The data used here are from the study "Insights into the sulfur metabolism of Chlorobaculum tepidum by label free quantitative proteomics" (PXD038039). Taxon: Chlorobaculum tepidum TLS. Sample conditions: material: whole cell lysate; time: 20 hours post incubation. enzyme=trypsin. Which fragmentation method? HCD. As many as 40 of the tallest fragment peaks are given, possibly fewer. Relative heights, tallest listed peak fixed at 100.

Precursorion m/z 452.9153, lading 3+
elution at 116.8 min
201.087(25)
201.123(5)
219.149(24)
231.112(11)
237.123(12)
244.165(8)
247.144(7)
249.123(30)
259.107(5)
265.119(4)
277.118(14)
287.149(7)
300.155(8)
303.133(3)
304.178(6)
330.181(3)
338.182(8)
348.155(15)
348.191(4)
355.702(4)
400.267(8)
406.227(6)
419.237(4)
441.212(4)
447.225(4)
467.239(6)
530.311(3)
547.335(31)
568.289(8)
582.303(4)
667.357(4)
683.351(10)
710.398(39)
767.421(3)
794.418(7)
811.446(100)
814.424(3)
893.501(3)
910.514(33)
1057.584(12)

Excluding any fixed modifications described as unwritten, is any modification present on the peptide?
Modifications to report: none.

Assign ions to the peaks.
y6 (811.446), y5 (710.398), y7 (910.514), y4 (547.335), EF-CO internal (249.123), AE internal (201.087), FV-CO internal (219.149), AEF internal (348.155), EF internal (277.118), y8 (1057.584), TY-CO internal (237.123), y2 (244.165), y3 (400.267), TYFR internal (568.289), b3 (300.155), y6-NH3 (794.418), FV internal (247.144), YFR internal (467.239), y6 2+ (406.227), FR internal (304.178), EF-H2O internal (259.107), VT internal (201.123), FVT internal (348.191), y5 2+ (355.702), TY internal (265.119), b4 (447.225), FVT-H2O internal (330.181), y4-NH3 (530.311)

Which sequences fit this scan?
VAEFVTYFRPK, probability 99%

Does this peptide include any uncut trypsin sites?
Missed cleavages: none.

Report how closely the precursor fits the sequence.
By calculation the m/z is 452.9152, which means an error of +0.2 ppm.

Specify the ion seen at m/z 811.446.
m/z 811.446 is y6: the last 6 residues (TYFRPK), charge 1+.

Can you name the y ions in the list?
y2, y3, y4, y5, y6, y7 and y8.